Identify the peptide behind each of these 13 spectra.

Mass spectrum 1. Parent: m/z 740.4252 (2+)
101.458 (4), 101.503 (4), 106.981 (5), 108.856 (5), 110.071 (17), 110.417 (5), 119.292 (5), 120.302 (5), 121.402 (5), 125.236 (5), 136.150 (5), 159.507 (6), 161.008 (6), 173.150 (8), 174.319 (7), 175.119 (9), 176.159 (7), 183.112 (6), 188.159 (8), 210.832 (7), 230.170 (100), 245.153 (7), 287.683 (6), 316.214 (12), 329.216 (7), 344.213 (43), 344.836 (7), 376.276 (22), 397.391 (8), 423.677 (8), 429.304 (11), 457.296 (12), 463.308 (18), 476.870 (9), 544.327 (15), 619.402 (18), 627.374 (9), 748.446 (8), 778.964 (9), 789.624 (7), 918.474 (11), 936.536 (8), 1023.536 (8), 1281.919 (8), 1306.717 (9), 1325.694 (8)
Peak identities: 230.170: intact tag, 316.214: a1+, 344.213: b1+, 376.276: y1+, 429.304: a2+, 457.296: b2+, 463.308: y2+, 544.327: b3+, 619.402: y4+, 627.374: b4-H2O+, 748.446: y5+, 918.474: b7+, 936.536: y7+, 1023.536: y8+
Match: [TMT6plex]-NLSTSEGVSK[TMT6plex]
Match probability: 99%
Alternative assignments: none in contention

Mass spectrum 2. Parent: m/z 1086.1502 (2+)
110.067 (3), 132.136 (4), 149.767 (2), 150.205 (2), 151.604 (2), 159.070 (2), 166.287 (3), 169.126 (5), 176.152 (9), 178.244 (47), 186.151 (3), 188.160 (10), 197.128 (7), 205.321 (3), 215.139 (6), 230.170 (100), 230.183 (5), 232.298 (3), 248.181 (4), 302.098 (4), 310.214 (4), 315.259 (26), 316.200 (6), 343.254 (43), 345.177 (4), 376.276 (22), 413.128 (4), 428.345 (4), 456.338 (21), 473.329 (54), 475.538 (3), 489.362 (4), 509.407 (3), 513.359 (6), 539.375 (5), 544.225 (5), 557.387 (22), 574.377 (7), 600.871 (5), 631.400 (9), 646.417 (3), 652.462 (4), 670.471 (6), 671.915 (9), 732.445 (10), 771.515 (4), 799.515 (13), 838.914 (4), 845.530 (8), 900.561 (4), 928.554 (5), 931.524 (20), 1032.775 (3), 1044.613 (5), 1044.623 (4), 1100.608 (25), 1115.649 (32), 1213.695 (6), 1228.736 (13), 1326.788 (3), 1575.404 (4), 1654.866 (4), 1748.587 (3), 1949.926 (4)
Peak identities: 197.128: int. IT-H2O, 215.139: int. IT, 230.170: intact tag, 302.098: int. EGD, 315.259: a1+, 343.254: b1+, 376.276: y1+, 428.345: a2+, 456.338: b2+, 473.329: y2+, 539.375: b3-H2O+, 557.387: b3+, 574.377: y3+, 631.400: y4+, 652.462: b4-H2O+, 670.471: b4+, 732.445: y5+, 771.515: a5+, 799.515: b5+, 845.530: y6+, 900.561: a6+, 928.554: b6+, 1100.608: b8+, 1213.695: b9+
Match: [TMT6plex]-IITLEEGDIILTGTPK[TMT6plex]
Match probability: 99%
Alternative assignments: none in contention

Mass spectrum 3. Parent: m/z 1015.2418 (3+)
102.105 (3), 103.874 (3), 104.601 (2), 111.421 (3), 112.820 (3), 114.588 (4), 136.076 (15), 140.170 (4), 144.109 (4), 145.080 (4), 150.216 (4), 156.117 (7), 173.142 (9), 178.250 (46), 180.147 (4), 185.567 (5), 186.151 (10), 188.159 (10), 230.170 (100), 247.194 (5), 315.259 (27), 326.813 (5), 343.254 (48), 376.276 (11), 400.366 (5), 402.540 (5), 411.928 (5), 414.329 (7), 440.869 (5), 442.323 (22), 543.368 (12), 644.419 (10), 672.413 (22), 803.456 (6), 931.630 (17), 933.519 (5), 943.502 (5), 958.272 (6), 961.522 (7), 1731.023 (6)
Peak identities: 136.076: immonium Y, 230.170: intact tag, 315.259: a1+, 343.254: b1+, 376.276: y1+, 414.329: a2+, 442.323: b2+, 543.368: b3+, 644.419: a4+, 672.413: b4+, 803.456: b5+, 931.630: y4+, 961.522: b7+, 1731.023: y12-NH3+
Match: [TMT6plex]-LVTEMGTYATQSALSSSRPTK[TMT6plex]K[TMT6plex]
Match probability: 90%
Alternative assignments: none in contention

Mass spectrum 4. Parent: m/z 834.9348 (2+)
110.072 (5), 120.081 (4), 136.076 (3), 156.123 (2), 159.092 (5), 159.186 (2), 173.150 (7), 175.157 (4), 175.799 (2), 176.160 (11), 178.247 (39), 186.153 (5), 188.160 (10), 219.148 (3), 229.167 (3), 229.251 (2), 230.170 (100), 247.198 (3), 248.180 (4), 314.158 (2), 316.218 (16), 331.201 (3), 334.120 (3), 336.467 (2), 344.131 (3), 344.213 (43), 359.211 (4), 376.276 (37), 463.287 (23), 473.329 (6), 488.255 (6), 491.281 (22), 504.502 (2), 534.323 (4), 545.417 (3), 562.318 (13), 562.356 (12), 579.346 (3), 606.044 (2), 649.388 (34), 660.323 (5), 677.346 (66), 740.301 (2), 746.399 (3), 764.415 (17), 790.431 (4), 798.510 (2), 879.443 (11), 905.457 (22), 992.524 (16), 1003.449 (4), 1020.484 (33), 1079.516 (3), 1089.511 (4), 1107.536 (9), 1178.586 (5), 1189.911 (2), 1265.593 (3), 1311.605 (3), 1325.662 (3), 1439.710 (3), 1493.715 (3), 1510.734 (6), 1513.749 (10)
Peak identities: 120.081: immonium F, 159.092: immonium W, 230.170: intact tag, 316.218: a1+, 344.213: b1+, 376.276: y1+, 463.287: a2+, 488.255: y6-NH3++, 491.281: b2+, 534.323: a3+, 562.318: b3+, 562.356: y2+, 649.388: y3+, 660.323: b4-NH3+, 677.346: b4+, 746.399: y4-H2O+, 764.415: y4+, 790.431: b5+, 879.443: y5+, 905.457: b6+, 992.524: y6+, 1003.449: b7-NH3+, 1020.484: b7+, 1089.511: b8-H2O+, 1178.586: y8+, 1325.662: y9+
Match: [TMT6plex]-NFADIDDSWK[TMT6plex]
Match probability: 99%
Alternative assignments: none in contention

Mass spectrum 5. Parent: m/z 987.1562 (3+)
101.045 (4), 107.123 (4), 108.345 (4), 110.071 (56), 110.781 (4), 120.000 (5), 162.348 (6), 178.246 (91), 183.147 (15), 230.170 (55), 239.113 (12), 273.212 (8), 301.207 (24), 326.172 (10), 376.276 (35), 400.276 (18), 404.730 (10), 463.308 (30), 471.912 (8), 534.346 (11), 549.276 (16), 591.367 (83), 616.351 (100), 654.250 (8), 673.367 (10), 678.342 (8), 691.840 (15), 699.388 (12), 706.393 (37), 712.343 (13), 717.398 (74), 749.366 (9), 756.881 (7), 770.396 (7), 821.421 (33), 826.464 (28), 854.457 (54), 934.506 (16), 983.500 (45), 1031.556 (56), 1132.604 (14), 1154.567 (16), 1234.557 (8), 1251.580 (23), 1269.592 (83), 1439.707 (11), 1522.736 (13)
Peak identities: 110.071: immonium H, 230.170: intact tag, 239.113: int. TH, 273.212: a1+, 301.207: b1+, 326.172: int. PLD, 376.276: y1+, 400.276: b2+, 463.308: y2+, 534.346: y3+, 549.276: b8++, 591.367: y4+, 616.351: b4+, 691.840: b11++, 699.388: b5-H2O+, 706.393: y5+, 717.398: b5+, 821.421: y6+, 826.464: a6+, 854.457: b6+, 934.506: y7+, 983.500: b7+, 1031.556: y8+, 1132.604: y9+, 1154.567: b9+, 1251.580: b10-H2O+, 1269.592: b10+, 1439.707: b12+, 1522.736: b13-H2O+
Match: [TMT6plex]-AVTDTHENGDLGTASETPLDDGASK[TMT6plex]
Match probability: 99%
Alternative assignments: none in contention

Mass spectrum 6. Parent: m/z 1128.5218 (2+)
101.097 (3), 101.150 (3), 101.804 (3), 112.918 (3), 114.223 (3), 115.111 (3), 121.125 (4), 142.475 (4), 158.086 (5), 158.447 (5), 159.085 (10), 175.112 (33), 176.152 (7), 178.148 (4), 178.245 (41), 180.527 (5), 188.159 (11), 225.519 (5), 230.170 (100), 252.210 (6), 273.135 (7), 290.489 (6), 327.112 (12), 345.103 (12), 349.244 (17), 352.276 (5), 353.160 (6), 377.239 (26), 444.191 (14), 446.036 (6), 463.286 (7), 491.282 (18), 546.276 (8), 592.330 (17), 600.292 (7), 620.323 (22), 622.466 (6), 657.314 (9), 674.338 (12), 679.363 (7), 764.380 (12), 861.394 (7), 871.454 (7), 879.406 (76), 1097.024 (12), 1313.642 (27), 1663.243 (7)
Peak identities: 230.170: intact tag, 349.244: a1+, 377.239: b1+, 444.191: int. PSC[Carbamidomethyl]V, 463.286: a2+, 491.282: b2+, 546.276: y4+, 592.330: a3+, 620.323: b3+, 657.314: y5-NH3+, 674.338: y5+, 764.380: b5+, 861.394: b6-H2O+, 879.406: b6+, 1313.642: y11-CH4SO+
Match: [TMT6plex]-FNESGDPSC[Carbamidomethyl]VIM[Oxidation]QNWAR
Match probability: 90%
Alternative assignments: none in contention

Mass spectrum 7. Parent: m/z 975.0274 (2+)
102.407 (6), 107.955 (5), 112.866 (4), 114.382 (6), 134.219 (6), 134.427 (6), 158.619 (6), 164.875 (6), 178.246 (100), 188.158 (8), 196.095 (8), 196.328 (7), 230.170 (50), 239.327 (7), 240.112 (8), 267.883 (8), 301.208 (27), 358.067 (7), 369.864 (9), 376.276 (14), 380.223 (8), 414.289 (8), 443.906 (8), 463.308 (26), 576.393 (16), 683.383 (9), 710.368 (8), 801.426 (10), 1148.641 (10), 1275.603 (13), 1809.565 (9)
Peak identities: 230.170: intact tag, 301.208: b1+, 376.276: y1+, 414.289: b2+, 463.308: y2+, 576.393: y3+, 801.426: b5+, 1148.641: y9+
Match: [TMT6plex]-ALEEEEGGTEVLSK[TMT6plex]
Match probability: 90%
Alternative assignments: none in contention

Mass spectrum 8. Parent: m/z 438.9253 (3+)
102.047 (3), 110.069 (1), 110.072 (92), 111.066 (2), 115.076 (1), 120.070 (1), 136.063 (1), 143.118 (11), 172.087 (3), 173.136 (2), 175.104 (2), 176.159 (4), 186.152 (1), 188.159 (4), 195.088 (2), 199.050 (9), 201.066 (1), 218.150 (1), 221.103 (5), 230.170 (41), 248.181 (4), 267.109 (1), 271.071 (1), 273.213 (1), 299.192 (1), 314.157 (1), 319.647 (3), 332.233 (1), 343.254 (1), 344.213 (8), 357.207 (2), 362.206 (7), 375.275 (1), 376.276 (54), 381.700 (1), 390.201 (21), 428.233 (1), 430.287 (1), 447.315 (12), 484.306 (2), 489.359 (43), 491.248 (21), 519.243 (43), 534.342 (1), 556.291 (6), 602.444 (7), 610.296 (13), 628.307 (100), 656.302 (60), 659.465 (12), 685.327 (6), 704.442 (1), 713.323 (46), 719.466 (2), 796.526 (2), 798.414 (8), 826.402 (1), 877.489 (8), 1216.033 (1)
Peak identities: 110.072: immonium H, 195.088: int. HG, 230.170: intact tag, 267.109: int. EH, 319.647: b3-H2O++, 362.206: a1+, 376.276: y1+, 390.201: b1+, 489.359: y2+, 491.248: a2+, 519.243: b2+, 602.444: y3+, 628.307: a3+, 656.302: b3+, 659.465: y4+, 685.327: a4+, 713.323: b4+, 796.526: y5+, 798.414: a5+, 826.402: b5+
Match: [TMT6plex]-C[Carbamidomethyl]EHGIIK[TMT6plex]
Match probability: 99%
Alternative assignments: none in contention

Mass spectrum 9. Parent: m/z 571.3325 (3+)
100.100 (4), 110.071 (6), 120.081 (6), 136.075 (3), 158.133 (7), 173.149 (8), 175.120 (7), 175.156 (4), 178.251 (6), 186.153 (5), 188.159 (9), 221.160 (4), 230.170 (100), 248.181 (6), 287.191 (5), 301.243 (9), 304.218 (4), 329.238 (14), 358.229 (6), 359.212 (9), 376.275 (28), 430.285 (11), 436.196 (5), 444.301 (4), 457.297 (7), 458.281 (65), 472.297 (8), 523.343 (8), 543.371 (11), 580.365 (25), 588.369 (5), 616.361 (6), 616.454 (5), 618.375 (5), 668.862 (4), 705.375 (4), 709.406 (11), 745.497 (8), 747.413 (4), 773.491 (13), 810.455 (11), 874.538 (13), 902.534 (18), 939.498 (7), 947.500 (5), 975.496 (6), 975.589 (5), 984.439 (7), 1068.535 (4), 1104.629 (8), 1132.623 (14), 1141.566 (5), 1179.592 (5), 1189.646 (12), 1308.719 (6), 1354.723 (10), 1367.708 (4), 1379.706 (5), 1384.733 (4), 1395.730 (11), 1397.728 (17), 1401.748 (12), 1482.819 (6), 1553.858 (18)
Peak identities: 120.081: immonium F, 230.170: intact tag, 287.191: b1+, 376.275: y1+, 523.343: y2+, 580.365: y3+, 616.454: a2+, 668.862: b8++, 709.406: y4+, 745.497: a3+, 773.491: b3+, 810.455: y5+, 874.538: a4+, 902.534: b4+, 939.498: y6+, 1068.535: y7+, 1104.629: a6+, 1132.623: b6+, 1189.646: b7+
Match: [TMT6plex]-GK[TMT6plex]EETEGFK[TMT6plex]
Match probability: 99%
Alternative assignments: none in contention

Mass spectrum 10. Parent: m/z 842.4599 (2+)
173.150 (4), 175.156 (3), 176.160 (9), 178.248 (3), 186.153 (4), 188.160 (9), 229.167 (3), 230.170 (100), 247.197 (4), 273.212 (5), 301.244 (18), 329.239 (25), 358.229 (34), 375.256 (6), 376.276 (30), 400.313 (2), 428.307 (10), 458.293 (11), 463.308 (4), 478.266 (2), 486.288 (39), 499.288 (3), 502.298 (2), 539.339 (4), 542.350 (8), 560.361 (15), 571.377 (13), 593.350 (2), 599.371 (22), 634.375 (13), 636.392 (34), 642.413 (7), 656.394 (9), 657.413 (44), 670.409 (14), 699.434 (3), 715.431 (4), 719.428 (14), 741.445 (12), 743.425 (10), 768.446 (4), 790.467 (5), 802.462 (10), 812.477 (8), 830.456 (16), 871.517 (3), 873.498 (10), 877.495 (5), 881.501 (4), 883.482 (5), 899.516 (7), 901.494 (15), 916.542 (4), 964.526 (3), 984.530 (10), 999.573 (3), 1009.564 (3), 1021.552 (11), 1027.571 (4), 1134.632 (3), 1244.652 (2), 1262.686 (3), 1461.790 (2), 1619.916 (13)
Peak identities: 230.170: intact tag, 358.229: b1+, 376.276: y1+, 458.293: a2+, 486.288: b2+, 539.339: y2+, 571.377: a3+, 599.371: b3+, 636.392: y3+, 656.394: b4+, 715.431: a5+, 719.428: y4-CH4SO+, 743.425: b5+, 790.467: y5-CH4SO+, 802.462: a6+, 830.456: b6+, 873.498: a7+, 877.495: y6-CH4SO+, 883.482: b7-H2O+, 901.494: b7+, 964.526: y7-CH4SO+, 984.530: b8-CH4SO+, 1021.552: y8-CH4SO+, 1134.632: y9-CH4SO+, 1244.652: b10-CH4SO+, 1262.686: y10-CH4SO+
Match: [TMT6plex]-QQIGSSAM[Oxidation]PYK[TMT6plex]
Match probability: 99%
Alternative assignments: none in contention

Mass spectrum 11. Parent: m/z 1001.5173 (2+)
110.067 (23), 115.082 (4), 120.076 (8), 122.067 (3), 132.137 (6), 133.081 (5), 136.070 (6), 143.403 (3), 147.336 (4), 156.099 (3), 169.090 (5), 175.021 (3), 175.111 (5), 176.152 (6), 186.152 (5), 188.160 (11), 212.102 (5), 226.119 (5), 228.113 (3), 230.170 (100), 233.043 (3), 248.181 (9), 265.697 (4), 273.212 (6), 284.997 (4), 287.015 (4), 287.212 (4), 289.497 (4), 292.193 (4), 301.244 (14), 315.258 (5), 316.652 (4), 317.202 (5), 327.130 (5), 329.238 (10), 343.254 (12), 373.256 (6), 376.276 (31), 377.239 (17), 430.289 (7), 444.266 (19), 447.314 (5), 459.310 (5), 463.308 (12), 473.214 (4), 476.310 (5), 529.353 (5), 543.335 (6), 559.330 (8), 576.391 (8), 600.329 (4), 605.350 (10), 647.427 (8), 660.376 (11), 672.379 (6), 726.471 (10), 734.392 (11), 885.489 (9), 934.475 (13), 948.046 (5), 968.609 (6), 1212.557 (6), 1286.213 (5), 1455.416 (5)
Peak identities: 230.170: intact tag, 301.244: a1+, 329.238: b1+, 376.276: y1+, 444.266: b2+, 459.310: y2-CH4SO+, 543.335: b3+, 672.379: b4+, 726.471: y5-CH4SO+, 934.475: b6+, 1212.557: b8+
Match: [TMT6plex]-VDVEFDYDGPLM[Oxidation]K[TMT6plex]
Match probability: 99%
Alternative assignments: none in contention

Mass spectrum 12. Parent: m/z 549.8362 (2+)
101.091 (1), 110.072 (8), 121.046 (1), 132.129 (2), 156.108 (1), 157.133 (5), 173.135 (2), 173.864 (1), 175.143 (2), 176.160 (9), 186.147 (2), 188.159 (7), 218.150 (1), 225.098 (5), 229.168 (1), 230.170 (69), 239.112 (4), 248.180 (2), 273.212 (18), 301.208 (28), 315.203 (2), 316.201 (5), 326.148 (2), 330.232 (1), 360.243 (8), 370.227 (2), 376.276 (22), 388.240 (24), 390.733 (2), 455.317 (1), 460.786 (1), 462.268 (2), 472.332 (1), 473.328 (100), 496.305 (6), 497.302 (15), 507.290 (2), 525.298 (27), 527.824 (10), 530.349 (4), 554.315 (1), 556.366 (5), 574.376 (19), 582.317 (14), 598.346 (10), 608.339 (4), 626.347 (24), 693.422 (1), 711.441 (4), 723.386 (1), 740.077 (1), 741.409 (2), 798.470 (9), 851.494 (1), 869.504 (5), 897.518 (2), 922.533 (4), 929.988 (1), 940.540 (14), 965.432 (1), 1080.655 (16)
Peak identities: 230.170: intact tag, 376.276: y1+, 455.317: y2-H2O+, 473.328: y2+, 530.349: y3+, 598.346: a5+, 608.339: b5-H2O+, 626.347: b5+
Match: [TMT6plex]-GGQPGPK[TMT6plex]
Match probability: 85%
Alternative assignments: none in contention

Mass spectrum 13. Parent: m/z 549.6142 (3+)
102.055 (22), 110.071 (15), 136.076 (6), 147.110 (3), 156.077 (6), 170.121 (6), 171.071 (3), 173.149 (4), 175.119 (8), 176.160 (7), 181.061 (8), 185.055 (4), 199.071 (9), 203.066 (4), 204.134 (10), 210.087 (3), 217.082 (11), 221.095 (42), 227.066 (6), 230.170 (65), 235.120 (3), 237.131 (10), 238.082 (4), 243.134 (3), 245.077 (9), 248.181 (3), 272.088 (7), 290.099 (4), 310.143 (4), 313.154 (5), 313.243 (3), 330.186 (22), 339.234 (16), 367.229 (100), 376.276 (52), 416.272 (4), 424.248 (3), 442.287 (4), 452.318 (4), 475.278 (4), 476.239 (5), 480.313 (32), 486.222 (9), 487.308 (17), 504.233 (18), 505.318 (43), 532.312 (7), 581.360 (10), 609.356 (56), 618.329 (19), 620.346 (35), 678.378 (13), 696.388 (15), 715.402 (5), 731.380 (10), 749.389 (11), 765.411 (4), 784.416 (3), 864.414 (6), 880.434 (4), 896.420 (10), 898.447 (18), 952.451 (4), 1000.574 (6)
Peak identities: 102.055: immonium E, 110.071: immonium H, 185.055: int. SD-H2O, 199.071: int. ES-H2O, 203.066: int. SD, 217.082: int. ES, 227.066: int. DE-H2O, 230.170: intact tag, 243.134: int. LE, 245.077: int. DE, 272.088: int. SSD-H2O, 290.099: int. SSD, 339.234: a1+, 367.229: b1+, 376.276: y1+, 452.318: a2+, 480.313: b2+, 487.308: y2-H2O+, 505.318: y2+, 581.360: a3+, 609.356: b3+, 620.346: y3+, 678.378: b4-H2O+, 696.388: b4+, 731.380: y4-H2O+, 749.389: y4+, 765.411: b5-H2O+, 864.414: y5+, 880.434: b6-H2O+, 898.447: b6+
Match: [TMT6plex]-HLESSDEDEK[TMT6plex]
Match probability: 99%
Alternative assignments: none in contention

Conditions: Taxonomy: Homo sapiens. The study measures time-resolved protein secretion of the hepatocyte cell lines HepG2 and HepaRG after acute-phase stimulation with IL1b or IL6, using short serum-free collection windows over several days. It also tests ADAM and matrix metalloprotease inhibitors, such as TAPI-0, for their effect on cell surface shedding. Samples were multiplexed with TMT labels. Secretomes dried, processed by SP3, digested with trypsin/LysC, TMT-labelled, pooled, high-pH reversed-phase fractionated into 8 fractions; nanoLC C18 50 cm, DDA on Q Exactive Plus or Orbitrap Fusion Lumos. Peptides were produced with trypsin as the protease.